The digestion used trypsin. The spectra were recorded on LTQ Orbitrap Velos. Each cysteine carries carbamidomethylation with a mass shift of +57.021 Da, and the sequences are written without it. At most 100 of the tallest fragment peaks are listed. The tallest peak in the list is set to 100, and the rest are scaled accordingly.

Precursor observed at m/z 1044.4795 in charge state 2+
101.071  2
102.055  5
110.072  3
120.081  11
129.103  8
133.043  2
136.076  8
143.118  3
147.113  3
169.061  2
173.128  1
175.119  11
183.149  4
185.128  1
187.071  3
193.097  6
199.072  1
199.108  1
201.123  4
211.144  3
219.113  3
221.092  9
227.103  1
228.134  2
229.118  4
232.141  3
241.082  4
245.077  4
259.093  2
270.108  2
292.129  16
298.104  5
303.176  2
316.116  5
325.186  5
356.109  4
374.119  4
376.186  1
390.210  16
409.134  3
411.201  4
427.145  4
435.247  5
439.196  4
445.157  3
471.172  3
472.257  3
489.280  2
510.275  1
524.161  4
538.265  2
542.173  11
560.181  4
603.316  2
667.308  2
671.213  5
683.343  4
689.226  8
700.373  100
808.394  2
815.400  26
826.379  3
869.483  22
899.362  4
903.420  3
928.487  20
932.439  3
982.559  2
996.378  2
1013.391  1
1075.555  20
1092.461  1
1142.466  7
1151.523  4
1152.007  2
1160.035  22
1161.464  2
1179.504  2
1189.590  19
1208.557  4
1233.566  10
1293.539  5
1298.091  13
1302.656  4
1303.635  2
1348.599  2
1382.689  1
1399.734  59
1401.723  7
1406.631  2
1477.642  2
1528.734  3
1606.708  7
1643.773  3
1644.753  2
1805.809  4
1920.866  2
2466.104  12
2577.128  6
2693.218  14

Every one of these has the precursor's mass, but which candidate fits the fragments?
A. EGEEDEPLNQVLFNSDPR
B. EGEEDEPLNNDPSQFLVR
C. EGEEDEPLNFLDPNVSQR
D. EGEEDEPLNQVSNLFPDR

(C)
b and y ions with a match: 14 for A, 14 for B, 20 for C and 14 for D.

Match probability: 0.99
Peak identities: 175.119 is y1; 303.176 is y2; 390.210 is y3; 489.280 is y4; 603.316 is y5; 700.373 is y6; 815.400 is y7; 928.487 is y8; 1075.555 is y9; 1189.590 is y10; 1302.656 is y11; 1399.734 is y12; 1643.773 is y14; 187.071 is b2; 316.116 is b3; 445.157 is b4; 560.181 is b5; 689.226 is b6; 899.362 is b8; 1013.391 is b9; 472.257 is y4-NH3; 683.343 is y6-NH3; 1382.689 is y12-NH3; 169.061 is b2-H2O; 298.104 is b3-H2O; 427.145 is b4-H2O; 542.173 is b5-H2O; 671.213 is b6-H2O; 996.378 is b9-NH3; 1142.466 is b10-H2O; 102.055 is a1; 183.149 is internal PL-CO; 199.108 is internal EP-CO; 201.123 is internal LD-CO; 211.144 is internal PL; 227.103 is internal EP; 228.134 is internal LN; 229.118 is internal LD; 241.082 is internal EE-H2O; 245.077 is internal ED; 259.093 is internal EE; 325.186 is internal PLN; 356.109 is internal EED-H2O; 374.119 is internal EED; 376.186 is internal FLD; 471.172 is internal EDEP; 101.071 is immonium Q; 120.081 is immonium F